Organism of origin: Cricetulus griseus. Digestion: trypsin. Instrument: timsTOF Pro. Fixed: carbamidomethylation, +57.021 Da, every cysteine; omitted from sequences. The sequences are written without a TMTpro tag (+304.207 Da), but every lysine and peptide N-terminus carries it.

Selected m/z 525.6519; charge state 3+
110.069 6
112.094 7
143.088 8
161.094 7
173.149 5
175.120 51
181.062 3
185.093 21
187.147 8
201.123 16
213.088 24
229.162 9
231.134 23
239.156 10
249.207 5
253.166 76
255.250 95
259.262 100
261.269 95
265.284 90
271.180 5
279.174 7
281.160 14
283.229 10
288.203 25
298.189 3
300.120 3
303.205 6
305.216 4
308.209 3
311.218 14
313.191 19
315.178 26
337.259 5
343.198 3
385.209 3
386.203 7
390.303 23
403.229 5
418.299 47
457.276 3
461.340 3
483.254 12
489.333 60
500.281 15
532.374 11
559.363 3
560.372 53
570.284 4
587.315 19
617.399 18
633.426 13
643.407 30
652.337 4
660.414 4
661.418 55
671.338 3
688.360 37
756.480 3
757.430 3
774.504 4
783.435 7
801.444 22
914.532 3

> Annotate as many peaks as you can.
y1 +R at 175.120, y2 +L at 288.203, y3 +D at 403.229, y4 +P at 500.281, y5 +S at 587.315, y6 +T at 688.360, y7 +L at 801.444, y8 +I at 914.532, b1 +I at 418.299, b2 +A at 489.333, b3 +A at 560.372, b4 +T at 661.418, b5 +I at 774.504, y2-NH3 at 271.180, y3-NH3 at 386.203, y4-NH3 at 483.254, y5-NH3 at 570.284, y6-NH3 at 671.338, y7-H2O at 783.435, b4-H2O at 643.407, a1 at 390.303, a2 at 461.340, a3 at 532.374, a4 at 633.426, internal SPD at 300.120, tag ion at 305.216

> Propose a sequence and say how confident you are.
IAATILTSPDLR
Estimated confidence: firm, 99%

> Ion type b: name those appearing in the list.
b1, b2, b3, b4 and b5.

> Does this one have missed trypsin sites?
There are none.

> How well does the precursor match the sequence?
A theoretical m/z of 525.6527 puts the error at -1.6 ppm.